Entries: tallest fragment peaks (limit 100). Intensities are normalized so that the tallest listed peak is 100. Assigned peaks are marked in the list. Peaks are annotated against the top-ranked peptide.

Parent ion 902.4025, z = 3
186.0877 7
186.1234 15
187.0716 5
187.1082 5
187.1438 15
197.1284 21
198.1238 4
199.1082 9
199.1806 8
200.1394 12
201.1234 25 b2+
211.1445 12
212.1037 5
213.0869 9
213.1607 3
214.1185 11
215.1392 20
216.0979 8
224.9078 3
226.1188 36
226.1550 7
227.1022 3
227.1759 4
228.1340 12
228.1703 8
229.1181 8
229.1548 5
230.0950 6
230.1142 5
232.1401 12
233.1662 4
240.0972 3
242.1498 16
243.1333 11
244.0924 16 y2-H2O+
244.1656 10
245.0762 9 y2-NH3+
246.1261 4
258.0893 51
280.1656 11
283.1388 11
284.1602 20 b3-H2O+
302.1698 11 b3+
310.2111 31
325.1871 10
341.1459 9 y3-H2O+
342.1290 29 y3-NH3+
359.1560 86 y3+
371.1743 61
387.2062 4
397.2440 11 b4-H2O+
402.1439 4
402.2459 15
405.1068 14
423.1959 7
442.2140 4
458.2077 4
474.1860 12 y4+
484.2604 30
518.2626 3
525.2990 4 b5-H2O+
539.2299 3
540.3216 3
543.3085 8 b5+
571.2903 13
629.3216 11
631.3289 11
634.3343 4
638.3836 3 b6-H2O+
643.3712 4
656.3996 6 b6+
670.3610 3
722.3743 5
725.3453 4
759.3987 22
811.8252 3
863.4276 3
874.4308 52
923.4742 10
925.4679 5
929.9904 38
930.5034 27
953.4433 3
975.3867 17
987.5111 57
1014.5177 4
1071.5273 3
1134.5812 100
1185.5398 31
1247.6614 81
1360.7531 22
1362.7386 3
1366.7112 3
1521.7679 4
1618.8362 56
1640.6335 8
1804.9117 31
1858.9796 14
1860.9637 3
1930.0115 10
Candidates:
#1 SLTIQIESAADQDPSC(cam)LLC(cam)EDPQD | 0.90
Mods: carbamidomethylation on C16 and carbamidomethylation on C19; Molecular formula: C110H177N29O46S2; Calculated monoisotopic mass: 2704.1844 Da; Precursor mass error: +0.5 ppm; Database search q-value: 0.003; Protein: Proton-coupled zinc antiporter SLC30A8 (Slc30a8, Q8BGG0); Position in protein: 344-367; Taxon: Mus musculus; Order not shown by the fragments: S1-L2, I4-Q5, E7-E20, P22-D24

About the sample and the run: Taxon: Mus musculus. Protease: trypsin. Recorded on timsTOF. Fragment peaks have been charge-reduced to 1+ wherever their charge could be determined.